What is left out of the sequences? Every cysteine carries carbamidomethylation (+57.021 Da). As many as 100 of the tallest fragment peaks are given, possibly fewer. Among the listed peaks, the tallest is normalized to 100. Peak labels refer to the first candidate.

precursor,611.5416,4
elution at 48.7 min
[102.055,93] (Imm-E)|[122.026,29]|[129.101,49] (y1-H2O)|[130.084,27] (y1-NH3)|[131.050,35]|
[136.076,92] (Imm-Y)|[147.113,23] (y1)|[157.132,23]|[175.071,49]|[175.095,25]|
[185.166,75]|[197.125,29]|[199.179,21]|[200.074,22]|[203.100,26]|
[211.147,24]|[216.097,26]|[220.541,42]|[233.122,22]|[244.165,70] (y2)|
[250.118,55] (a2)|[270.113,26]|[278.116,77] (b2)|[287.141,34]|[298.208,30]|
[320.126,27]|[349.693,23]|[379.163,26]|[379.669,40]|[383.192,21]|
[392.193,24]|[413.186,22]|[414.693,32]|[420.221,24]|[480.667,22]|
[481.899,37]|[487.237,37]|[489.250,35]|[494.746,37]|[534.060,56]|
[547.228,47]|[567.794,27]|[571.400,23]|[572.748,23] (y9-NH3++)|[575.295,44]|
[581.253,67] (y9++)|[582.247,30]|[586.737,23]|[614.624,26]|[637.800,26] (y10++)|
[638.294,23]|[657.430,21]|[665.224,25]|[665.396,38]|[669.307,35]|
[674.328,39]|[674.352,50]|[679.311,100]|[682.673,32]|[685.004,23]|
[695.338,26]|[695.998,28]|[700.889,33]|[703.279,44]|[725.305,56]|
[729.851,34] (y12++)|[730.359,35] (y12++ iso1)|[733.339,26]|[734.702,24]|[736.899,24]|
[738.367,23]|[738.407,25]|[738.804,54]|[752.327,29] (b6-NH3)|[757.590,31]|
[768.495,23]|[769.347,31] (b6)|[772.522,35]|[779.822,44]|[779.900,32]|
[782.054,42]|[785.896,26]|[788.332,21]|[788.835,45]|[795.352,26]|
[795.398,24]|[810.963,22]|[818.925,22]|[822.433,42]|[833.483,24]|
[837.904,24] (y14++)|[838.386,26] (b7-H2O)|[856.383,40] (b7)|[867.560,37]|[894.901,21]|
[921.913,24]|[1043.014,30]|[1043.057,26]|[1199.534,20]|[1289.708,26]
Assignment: NYISQYSEIAIQMMMHMQPK (90%)
Mods: none
Error: +6.9 ppm
Explained intensity: 24%
Cleavages seen: 8 of 19
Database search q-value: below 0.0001
Taxon: Homo sapiens

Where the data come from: The sample under study is from Homo sapiens. Recorded for this sample: strain: HepaRG; material: differentiated HepaRG cells. Proteins were digested with trypsin. The instrument in this experiment was 6550 iFunnel Q-TOF LC/MS.